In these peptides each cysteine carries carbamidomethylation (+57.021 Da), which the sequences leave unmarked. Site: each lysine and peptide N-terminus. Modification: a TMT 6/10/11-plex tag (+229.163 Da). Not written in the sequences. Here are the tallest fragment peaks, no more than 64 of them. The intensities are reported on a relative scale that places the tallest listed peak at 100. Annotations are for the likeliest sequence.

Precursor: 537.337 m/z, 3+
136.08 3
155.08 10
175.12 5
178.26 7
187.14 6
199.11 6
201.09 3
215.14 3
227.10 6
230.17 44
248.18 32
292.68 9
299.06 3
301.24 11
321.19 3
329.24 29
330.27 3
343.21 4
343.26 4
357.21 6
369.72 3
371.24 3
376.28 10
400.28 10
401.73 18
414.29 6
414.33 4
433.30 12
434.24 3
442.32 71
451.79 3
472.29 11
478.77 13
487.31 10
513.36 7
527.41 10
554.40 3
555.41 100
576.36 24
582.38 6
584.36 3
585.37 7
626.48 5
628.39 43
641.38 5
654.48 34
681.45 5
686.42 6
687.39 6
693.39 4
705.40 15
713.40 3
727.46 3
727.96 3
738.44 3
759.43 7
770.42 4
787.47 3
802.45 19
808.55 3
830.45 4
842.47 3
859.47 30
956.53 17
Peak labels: 576.36 y3; 705.40 y4; 802.45 y5; 401.73 y5^2+; 859.47 y6; 956.53 y7; 478.77 y7^2+; 641.38 y10^2+; 329.24 b1; 442.32 b2; 555.41 b3; 654.48 b4; 808.55 b6; 201.09 y2-H2O; 687.39 y4-H2O; 301.24 a1; 414.33 a2; 527.41 a3; 626.48 a4; 155.08 internal-PG; 199.11 internal-PE-CO; 227.10 internal-PE; 487.31 internal-EK; 584.36 internal-PEK; 713.40 internal-PEKE; 738.44 internal-PGPEK; 230.17 intact tag
What it could be:
1. VLLVPGPEKEA: 99%
Modified residues: only the fixed ones | Calculated monoisotopic mass: 1608.9856 Da | Bond coverage: 8 of 10 | Order not shown by the fragments: K9-A11

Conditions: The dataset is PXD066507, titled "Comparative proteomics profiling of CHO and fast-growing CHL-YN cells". The analysed material came from Cricetulus griseus. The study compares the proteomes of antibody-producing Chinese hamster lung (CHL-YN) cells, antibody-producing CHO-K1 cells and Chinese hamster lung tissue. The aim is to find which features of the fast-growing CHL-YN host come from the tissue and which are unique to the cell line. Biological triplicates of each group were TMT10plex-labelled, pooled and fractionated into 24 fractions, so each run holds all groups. Experimental condition: tmt channels: CHO-K1-IgG cells, CHL-YN-IgG cells, lung tissue (triplicates); fraction: 24. The proteins were cleaved with trypsin. Mass spectrometer Orbitrap Fusion Lumos, fragmentation HCD.